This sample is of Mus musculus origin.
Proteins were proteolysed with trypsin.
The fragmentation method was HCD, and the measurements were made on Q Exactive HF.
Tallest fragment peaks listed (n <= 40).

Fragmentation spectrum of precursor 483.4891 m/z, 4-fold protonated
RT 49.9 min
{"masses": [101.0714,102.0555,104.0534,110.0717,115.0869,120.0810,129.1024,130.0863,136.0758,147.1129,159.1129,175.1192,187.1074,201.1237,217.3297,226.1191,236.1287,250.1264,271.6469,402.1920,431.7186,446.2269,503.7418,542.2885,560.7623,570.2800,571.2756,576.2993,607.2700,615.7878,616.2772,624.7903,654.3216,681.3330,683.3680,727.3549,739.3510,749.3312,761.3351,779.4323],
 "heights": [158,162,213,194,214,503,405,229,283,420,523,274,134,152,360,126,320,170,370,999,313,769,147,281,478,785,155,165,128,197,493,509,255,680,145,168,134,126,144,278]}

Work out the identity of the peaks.
m/z 402.19: b3
m/z 570.28: b5
m/z 446.23: y6^2+
m/z 681.33: y10^2+
m/z 624.79: y9^2+
m/z 120.08: F immonium
m/z 616.28: y9-NH3^2+
m/z 560.76: y8^2+
m/z 136.08: Y immonium
m/z 542.29: a5
m/z 175.12: y1
m/z 104.05: M immonium
m/z 615.79: y9-H2O^2+
m/z 250.13: b4^2+
m/z 727.35: y5-NH3
m/z 101.07: Q immonium
m/z 503.74: y7^2+
m/z 683.37: b6

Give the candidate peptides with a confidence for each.
MRNPAIQNDFSYYRR (prob. 99%)

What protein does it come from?
CYFIP-related Rac1 interactor A (Cyria, Q8BHZ0), residues 146 to 160.

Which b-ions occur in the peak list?
b3, b4, b5 and b6.